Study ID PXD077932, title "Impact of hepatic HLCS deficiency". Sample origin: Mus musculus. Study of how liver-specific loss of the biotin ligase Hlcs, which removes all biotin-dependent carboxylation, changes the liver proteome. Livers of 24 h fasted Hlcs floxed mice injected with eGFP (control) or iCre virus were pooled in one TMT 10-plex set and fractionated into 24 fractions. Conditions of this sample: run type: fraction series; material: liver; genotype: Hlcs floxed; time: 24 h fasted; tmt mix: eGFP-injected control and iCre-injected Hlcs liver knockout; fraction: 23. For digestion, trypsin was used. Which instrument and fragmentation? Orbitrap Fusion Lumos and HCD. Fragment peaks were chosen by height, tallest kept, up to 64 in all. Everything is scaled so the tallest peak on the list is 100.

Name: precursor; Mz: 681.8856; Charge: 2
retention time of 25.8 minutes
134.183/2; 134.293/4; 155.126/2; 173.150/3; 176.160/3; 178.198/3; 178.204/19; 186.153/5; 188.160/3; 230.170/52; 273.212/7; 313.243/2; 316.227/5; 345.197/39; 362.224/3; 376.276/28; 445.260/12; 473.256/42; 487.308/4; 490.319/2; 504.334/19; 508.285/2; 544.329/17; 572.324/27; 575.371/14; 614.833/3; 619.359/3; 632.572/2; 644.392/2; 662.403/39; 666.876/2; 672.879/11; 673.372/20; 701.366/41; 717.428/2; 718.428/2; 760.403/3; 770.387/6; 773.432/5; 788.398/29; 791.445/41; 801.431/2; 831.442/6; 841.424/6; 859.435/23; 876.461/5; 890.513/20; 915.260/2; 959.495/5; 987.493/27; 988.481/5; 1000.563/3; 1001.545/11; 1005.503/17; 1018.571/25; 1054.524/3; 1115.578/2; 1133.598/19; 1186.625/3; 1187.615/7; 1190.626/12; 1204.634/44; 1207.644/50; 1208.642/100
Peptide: [TMT6plex]-DQVESAQK[TMT6plex] [confident]
Modifications: a TMT 6/10/11-plex tag on the N-terminus and a TMT 6/10/11-plex tag on K8
Chemical formula: C52[13C]8H101N13[15N]2O20
Error: +0.7 ppm
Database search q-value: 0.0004
Protein match: Lymphatic vessel endothelial hyaluronic acid receptor 1 (Lyve1, Q8BHC0)
Protein positions: 71-78
Species: Mus musculus
Neutral mass: 1361.757 Da
Assigned peaks:
- y1, 376.28
- y2, 504.33
- y3, 575.37
- y4, 662.40
- y5, 791.45
- y6, 890.51
- y7, 1018.57
- b1, 345.20
- b2, 473.26
- b3, 572.32
- b4, 701.37
- b5, 788.40
- b6, 859.44
- b7, 987.49
- y2-17, 487.31
- y4-18, 644.39
- y5-18, 773.43
- y7-18, 1000.56
- y7-17, 1001.55
- b5-18, 770.39
- b6-18, 841.42
- a2, 445.26
- a3, 544.33
- a5, 760.40
- a6, 831.44
- a7, 959.50
- precursor-18^2, 672.88
- precursor-17^2, 673.37
- tag ion, 230.17